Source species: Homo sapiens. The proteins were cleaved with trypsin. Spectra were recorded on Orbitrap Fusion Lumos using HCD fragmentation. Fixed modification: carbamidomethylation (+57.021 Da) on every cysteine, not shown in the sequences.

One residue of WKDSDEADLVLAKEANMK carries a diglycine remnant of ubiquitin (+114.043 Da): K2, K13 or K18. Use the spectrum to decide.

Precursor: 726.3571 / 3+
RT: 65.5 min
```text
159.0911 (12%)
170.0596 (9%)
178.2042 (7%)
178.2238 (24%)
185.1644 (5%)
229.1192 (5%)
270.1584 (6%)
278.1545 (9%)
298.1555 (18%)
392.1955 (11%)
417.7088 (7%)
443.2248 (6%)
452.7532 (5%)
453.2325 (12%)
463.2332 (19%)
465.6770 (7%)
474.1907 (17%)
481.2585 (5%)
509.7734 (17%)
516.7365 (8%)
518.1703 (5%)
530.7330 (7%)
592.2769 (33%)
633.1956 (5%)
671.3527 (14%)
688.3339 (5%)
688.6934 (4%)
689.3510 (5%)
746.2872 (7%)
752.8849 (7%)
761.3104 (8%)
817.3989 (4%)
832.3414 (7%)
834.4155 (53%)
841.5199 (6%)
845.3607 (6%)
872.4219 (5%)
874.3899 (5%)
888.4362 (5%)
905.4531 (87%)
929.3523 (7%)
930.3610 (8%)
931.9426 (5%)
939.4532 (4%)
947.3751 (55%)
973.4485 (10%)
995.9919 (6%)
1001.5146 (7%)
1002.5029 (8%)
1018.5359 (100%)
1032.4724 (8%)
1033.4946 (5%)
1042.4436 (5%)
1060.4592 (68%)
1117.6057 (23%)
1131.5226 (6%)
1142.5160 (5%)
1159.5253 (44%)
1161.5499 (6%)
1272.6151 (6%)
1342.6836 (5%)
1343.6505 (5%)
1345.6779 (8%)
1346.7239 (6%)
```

The position is K13, as in WKDSDEADLVLAK[+114.0429]EANMK. Fits K13, not K18: y(2) at 278.1545, y(4) at 463.2332 and y(5) at 592.2769. y(7) at 905.4531, y(8) at 1018.5359 and b(9) at 1060.4592 will fit K13 but will not fit K2.

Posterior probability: 0.99
Fragment annotation:
W immonium 159.0911
internal-DL 229.1192
y(2) 278.1545
b(2)-NH3 298.1555
y(3) 392.1955
y(6) 2+ 417.7088
internal-AK[+114.0429]E 443.2248
y(7) 2+ 453.2325
y(4) 463.2332
b(8)-NH3 2+ 465.6770
b(8) 2+ 474.1907
y(8) 2+ 509.7734
b(9) 2+ 530.7330
y(5) 592.2769
b(6) 761.3104
b(7) 832.3414
y(6) 834.4155
y(7) 905.4531
y(16) 2+ 931.9426
b(8) 947.3751
y(17) 2+ 995.9919
y(8)-NH3 1001.5146
y(8) 1018.5359
b(9)-H2O 1042.4436
b(9) 1060.4592
y(9) 1117.6057
b(10) 1159.5253
b(11) 1272.6151
b(12) 1343.6505